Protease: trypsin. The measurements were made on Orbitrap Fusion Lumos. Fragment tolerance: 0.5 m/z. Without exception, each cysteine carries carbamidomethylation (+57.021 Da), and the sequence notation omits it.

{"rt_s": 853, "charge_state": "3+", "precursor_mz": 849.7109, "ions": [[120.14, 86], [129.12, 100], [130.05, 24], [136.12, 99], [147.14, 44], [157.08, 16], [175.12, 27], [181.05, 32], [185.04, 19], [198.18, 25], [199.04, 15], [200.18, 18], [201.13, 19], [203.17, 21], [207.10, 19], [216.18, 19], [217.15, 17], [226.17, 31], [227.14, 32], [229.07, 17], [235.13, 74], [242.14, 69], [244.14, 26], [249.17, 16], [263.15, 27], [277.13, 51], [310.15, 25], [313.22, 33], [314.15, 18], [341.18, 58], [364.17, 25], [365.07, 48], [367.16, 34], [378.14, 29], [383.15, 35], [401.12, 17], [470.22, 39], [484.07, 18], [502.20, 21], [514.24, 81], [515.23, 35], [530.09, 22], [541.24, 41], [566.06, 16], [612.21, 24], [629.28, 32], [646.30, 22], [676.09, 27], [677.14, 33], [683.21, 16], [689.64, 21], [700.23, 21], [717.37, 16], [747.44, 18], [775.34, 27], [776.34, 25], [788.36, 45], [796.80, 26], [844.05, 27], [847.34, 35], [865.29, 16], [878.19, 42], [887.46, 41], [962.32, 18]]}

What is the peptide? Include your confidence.
QDSSFEVYVDTDAKDFADFGYK (prob. 99%)

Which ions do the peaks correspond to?
| m/z | ion |
|---|---|
| 129.12 | y1-H2O |
| 136.12 | immonium Y |
| 120.14 | immonium F |
| 514.24 | y4 |
| 147.14 | y1 |
| 878.19 | y15++ |
| 515.23 | y4 isotope |
| 847.34 | y7 |
| 367.16 | y3 |
| 629.28 | y5 |
| 775.34 | b7-H2O |
| 796.80 | y14++ |
| 244.14 | b2 |
| 310.15 | y2 |
| 612.21 | y5-NH3 |
| 689.64 | y12++ |
| 700.23 | y6 |
| 216.18 | a2 |
| 962.32 | y8 |
| 401.12 | b4-NH3 |

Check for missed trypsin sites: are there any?
After K14; 1 in total.

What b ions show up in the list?
b2.